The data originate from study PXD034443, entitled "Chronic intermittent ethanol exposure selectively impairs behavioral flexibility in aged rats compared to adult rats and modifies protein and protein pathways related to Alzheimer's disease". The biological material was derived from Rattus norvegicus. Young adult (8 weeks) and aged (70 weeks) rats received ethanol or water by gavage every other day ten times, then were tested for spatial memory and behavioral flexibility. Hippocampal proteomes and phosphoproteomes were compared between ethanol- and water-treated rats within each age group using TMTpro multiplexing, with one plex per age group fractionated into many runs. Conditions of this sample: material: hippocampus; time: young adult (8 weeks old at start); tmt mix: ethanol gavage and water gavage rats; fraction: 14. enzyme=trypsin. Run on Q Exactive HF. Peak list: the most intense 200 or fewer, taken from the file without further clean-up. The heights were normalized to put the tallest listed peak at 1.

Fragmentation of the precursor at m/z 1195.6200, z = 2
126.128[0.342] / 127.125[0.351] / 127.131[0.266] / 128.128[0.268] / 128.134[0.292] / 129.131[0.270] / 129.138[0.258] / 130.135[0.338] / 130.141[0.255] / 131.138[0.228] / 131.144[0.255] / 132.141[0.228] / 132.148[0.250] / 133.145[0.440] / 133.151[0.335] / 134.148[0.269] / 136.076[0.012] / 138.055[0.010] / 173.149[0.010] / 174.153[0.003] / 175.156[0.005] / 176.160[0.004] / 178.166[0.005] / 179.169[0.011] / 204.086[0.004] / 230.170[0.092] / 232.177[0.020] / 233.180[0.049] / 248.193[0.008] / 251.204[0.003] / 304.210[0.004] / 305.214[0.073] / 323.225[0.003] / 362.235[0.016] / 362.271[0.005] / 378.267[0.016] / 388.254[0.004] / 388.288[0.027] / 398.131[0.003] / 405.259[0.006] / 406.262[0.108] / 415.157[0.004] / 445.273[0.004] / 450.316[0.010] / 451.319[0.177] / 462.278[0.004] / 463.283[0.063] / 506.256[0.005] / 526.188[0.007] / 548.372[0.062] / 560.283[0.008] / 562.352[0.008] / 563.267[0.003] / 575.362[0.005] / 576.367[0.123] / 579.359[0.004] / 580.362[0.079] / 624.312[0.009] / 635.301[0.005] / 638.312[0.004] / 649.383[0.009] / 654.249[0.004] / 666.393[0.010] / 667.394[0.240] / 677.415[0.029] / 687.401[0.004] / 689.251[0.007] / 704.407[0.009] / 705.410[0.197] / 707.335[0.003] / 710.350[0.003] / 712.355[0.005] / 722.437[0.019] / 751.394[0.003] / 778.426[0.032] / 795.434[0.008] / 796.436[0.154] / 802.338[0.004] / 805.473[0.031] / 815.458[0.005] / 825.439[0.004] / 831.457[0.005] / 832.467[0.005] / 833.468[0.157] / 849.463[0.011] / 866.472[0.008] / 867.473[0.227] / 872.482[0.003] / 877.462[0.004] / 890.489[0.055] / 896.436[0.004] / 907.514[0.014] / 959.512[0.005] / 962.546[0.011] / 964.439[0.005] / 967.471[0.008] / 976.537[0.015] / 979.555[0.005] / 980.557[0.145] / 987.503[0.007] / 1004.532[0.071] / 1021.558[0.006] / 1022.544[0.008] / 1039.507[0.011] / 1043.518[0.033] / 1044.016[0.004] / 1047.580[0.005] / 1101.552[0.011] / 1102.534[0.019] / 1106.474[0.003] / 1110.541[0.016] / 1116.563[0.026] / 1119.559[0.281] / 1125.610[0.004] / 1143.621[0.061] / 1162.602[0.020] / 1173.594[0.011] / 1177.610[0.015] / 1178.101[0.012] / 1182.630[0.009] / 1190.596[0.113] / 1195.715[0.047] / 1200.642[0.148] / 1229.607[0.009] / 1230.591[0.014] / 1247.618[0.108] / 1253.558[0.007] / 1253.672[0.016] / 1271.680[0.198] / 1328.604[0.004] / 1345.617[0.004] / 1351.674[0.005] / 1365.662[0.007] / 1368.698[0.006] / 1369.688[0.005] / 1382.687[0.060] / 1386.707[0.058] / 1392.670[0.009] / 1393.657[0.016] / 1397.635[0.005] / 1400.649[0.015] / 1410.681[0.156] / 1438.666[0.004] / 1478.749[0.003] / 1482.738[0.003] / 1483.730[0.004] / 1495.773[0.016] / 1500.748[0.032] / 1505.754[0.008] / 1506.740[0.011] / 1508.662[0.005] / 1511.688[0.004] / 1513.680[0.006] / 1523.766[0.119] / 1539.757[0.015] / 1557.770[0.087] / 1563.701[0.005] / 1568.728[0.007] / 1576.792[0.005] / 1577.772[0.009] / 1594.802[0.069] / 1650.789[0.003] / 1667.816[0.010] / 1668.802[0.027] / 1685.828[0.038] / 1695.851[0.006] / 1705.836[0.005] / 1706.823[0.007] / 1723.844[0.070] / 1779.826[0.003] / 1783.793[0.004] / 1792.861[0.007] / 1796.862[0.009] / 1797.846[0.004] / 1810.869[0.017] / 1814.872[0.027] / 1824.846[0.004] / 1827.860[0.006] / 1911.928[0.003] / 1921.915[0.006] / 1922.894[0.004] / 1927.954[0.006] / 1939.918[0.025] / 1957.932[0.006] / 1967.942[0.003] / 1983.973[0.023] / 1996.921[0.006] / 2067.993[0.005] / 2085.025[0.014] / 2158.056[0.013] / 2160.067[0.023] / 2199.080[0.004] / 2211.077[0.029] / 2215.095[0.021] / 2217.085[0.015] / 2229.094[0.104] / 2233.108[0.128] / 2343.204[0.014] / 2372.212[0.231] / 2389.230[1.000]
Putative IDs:
1. (+304.21)-TGLEQGNDAGYLAESEK(+304.21) (prob. 99%)
PTMs: a TMTpro tag on the N-terminus and a TMTpro tag on K17 | Calculated mass: 2389.2258 Da | Error: -0.2 ppm | Bonds covered: 16 of 16 | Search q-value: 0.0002 | From protein: Trifunctional enzyme subunit alpha, mitochondrial (Hadha, Q64428) | Protein positions: 310-326 | Organism: Rattus norvegicus
Labelled peaks:
- 126.128: reporter ion
- 127.125: reporter ion
- 127.131: reporter ion
- 128.128: reporter ion
- 128.134: reporter ion
- 129.131: reporter ion
- 129.138: reporter ion
- 130.135: reporter ion
- 130.141: reporter ion
- 131.138: reporter ion
- 131.144: reporter ion
- 132.141: reporter ion
- 132.148: reporter ion
- 133.145: reporter ion
- 133.151: reporter ion
- 134.148: reporter ion
- 136.076: imm(Y)
- 305.214: cleaved tag
- 378.267: a1
- 406.262: b1
- 415.157: int. QGND
- 445.273: b2-H2O
- 451.319: y1
- 463.283: b2
- 548.372: a3
- 562.352: y2-H2O
- 576.367: b3
- 580.362: y2
- 649.383: y3-H2O
- 667.394: y3
- 677.415: a4
- 687.401: b4-H2O
- 705.410: b4
- 778.426: y4-H2O
- 796.436: y4
- 805.473: a5
- 815.458: b5-H2O
- 833.468: b5
- 849.463: y5-H2O
- 867.473: y5
- 872.482: b6-H2O
- 890.489: b6
- 962.546: y6-H2O
- 976.537: a7
- 980.557: y6
- 987.503: b7-NH3
- 1004.532: b7
- 1101.552: b8-H2O
- 1102.534: b8-NH3
- 1119.559: b8
- 1125.610: y7-H2O
- 1143.621: y7
- 1162.602: a9
- 1182.630: y8-H2O
- 1190.596: b9
- 1200.642: y8
- 1229.607: b10-H2O
- 1230.591: b10-NH3
- 1247.618: b10
- 1253.672: y9-H2O
- 1271.680: y9
- 1368.698: y10-H2O
- 1382.687: a11
- 1386.707: y10
- 1392.670: b11-H2O
- 1393.657: b11-NH3
- 1410.681: b11
- 1482.738: y11-H2O
- 1483.730: y11-NH3
- 1495.773: a12
- 1500.748: y11
- 1505.754: b12-H2O
- 1506.740: b12-NH3
- 1523.766: b12
- 1539.757: y12-H2O
- 1557.770: y12
- 1576.792: b13-H2O
- 1577.772: b13-NH3
- 1594.802: b13
- 1667.816: y13-H2O
- 1668.802: y13-NH3
- 1685.828: y13
- 1695.851: a14
- 1705.836: b14-H2O
- 1706.823: b14-NH3
- 1723.844: b14
- 1792.861: b15-H2O
- 1796.862: y14-H2O
- 1810.869: b15
- 1814.872: y14
- 1911.928: a16
- 1921.915: b16-H2O
- 1922.894: b16-NH3
- 1927.954: y15
- 1939.918: b16
- 1967.942: y16-NH3